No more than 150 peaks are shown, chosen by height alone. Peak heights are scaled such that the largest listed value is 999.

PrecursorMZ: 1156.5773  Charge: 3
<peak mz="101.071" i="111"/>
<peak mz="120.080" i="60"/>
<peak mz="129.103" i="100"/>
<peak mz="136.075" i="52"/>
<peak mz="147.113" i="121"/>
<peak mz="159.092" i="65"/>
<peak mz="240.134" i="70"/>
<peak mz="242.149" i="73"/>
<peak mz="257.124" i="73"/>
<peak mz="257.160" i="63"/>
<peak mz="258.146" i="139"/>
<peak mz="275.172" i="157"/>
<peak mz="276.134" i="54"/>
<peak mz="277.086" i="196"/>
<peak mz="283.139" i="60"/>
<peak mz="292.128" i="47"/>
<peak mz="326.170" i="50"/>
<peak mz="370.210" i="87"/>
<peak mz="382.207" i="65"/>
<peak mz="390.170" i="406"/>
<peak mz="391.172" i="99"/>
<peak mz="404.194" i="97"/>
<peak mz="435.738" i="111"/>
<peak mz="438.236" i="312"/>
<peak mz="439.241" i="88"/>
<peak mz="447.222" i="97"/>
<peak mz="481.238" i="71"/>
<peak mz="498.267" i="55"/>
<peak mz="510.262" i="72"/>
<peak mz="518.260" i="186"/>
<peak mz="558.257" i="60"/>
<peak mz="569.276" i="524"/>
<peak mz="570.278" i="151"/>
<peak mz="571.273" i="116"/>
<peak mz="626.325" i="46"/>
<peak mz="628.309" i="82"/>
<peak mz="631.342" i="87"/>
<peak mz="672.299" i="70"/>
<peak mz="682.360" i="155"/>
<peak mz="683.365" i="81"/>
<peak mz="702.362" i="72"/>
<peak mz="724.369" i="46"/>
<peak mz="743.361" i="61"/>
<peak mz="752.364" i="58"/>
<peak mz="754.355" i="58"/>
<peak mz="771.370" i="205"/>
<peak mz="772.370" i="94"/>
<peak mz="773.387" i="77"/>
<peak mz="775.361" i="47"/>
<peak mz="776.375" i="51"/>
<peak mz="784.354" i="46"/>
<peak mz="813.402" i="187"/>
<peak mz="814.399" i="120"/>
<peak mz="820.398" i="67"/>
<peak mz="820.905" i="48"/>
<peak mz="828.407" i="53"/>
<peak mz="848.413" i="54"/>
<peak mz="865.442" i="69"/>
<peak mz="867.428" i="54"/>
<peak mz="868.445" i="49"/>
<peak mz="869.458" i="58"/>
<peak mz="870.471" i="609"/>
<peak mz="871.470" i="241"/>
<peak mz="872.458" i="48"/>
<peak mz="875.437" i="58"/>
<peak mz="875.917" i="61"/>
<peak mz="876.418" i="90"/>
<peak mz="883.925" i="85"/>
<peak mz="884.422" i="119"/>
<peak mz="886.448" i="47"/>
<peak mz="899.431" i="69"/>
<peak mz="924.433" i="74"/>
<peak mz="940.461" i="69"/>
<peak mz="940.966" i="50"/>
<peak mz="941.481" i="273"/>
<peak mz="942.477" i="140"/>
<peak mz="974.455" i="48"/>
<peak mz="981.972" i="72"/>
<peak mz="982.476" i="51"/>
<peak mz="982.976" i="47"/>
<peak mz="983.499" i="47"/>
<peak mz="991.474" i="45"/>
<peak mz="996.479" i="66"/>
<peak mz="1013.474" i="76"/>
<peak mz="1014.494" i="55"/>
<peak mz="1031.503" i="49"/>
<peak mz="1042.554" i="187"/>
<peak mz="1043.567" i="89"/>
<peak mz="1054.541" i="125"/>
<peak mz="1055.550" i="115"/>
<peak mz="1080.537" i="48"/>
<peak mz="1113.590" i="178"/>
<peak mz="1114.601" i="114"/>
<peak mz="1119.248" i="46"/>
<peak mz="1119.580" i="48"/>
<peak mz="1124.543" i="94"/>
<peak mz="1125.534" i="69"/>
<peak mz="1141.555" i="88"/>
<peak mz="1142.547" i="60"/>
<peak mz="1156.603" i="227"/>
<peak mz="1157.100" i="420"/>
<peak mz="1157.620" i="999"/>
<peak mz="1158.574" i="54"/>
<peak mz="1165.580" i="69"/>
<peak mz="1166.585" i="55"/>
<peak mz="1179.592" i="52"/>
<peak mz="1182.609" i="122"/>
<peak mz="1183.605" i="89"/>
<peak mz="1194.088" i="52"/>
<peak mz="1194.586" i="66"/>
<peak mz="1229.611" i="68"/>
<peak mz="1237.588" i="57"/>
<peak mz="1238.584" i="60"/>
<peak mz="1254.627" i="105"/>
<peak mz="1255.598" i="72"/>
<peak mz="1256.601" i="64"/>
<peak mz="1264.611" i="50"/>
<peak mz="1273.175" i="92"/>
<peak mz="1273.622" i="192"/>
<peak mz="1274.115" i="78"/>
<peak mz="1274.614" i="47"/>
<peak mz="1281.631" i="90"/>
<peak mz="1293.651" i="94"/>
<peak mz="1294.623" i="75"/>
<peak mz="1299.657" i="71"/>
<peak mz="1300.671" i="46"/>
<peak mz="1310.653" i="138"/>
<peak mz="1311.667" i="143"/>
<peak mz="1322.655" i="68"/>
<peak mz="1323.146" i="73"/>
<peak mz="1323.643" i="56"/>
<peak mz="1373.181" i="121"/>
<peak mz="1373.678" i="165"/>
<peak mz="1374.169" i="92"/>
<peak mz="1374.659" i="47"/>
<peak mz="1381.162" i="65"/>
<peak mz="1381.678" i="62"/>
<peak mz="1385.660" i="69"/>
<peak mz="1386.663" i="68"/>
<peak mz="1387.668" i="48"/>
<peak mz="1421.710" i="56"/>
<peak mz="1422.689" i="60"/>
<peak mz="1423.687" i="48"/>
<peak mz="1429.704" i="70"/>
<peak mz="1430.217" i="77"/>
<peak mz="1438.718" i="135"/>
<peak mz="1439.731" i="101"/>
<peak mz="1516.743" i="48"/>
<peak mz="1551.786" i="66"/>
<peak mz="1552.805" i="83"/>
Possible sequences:
1. M[+15.9949]ELPANVQNQLMQFQQLQQQLQMIMYQK - very strong, 99%
PTMs: oxidation on M1
Theoretical neutral mass: 3466.6870 Da
Error: +6.7 ppm
Explained intensity: 37%
Protein: Prefoldin subunit beta (pfdB, Q6M0M5)
Position in protein: 1-28
Precursor neutral mass: 3466.710 Da
Order taken from the database: M1-E2, P4-A5, Q10-L11, Q13-L17, L21-Q22
Fragment ions: 101.07: immonium Q, 120.08: immonium F, 129.10: y1-H2O, 136.08: immonium Y, 147.11: y1, 257.16: y2-H2O, 258.15: y2-NH3, 275.17: y2, 277.09: b2, 283.14: int(PAN), 326.17: b3-CH4SO, 370.21: int(QQL), 382.21: int(PANV), 390.17: b3, 391.17: b3 isotope, 404.19: int(QFQ), 438.24: y3, 439.24: y3 isotope, 498.27: int(QQLQ), 558.26: b5, 569.28: y4, 570.28: y4 isotope, 672.30: b6, 682.36: y5, 683.37: y5 isotope, 771.37: b7, 772.37: b7 isotope, 813.40: y6, 814.40: y6 isotope, 899.43: b8, 924.43: y7-NH3, 1013.47: b9, 1054.54: y8, 1055.55: y8 isotope, 1165.58: y9-NH3, 1166.59: y9-NH3 isotope, 1182.61: y9, 1183.61: y9 isotope, 1237.59: b11-NH3, 1238.58: b11-NH3 isotope, 1254.63: b11, 1310.65: y10, 1311.67: y10 isotope, 1385.66: b12, 1386.66: b12 isotope, 1387.67: b12 2nd isotope, 1438.72: y11, 1439.73: y11 isotope

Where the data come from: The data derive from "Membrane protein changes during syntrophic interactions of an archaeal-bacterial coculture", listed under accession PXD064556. The study's record names Nitratidesulfovibrio vulgaris str. Hildenborough and Methanococcus maripaludis S2. Experimental condition: treatment: monoculture; material: whole cells; medium: CCMA medium, anaerobic, 37 °C; time: stationary phase. Protease: trypsin. Spectra were recorded on Orbitrap Exploris 480 using HCD fragmentation.